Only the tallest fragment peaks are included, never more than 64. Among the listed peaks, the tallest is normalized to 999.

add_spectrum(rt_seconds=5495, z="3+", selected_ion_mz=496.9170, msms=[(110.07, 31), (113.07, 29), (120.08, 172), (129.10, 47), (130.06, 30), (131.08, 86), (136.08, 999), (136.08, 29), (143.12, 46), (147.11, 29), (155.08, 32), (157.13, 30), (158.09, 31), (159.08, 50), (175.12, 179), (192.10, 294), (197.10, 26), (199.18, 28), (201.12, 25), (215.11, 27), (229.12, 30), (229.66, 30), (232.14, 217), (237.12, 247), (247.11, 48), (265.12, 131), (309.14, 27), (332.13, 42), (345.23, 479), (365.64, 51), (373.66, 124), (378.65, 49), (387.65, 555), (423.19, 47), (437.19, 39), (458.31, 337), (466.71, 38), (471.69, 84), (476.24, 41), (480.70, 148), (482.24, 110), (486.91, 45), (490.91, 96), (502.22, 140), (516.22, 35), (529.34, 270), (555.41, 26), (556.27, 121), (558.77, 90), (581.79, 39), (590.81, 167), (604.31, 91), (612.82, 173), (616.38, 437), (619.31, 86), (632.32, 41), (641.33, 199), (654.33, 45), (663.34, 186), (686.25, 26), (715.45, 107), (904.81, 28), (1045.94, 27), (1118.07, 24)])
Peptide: YTLAGTEVSALLGR + a calcium ion in place of two protons (+37.947 Da) (site open)
Confidence: 90%
Competing matches: -
Species: Escherichia coli
Fragment ions: 131.08 is int(GT-28) | 136.08 is imm Y | 158.09 is y1-17 | 159.08 is int(GT) | 175.12 is y1 | 215.11 is y2-17 | 229.66 is y4^2+ | 232.14 is y2 | 237.12 is a2 | 247.11 is b2-18 | 265.12 is b2 | 345.23 is y3 | 458.31 is y4 | 490.91 is precursor-18^3+ | 529.34 is y5 | 556.27 is y11^2+ | 604.31 is y12-17^2+ | 612.82 is y12^2+ | 616.38 is y6 | 654.33 is y13-18^2+ | 663.34 is y13^2+ | 715.45 is y7

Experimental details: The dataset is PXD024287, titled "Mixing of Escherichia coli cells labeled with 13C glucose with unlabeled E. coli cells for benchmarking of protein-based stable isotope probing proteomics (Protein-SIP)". The analysed material came from Escherichia coli. Recorded for this sample: strain: K-12; material: cell pellet; medium: M9 minimal medium with glucose. Protein digestion was performed with trypsin. Acquired on Q Exactive Plus with HCD.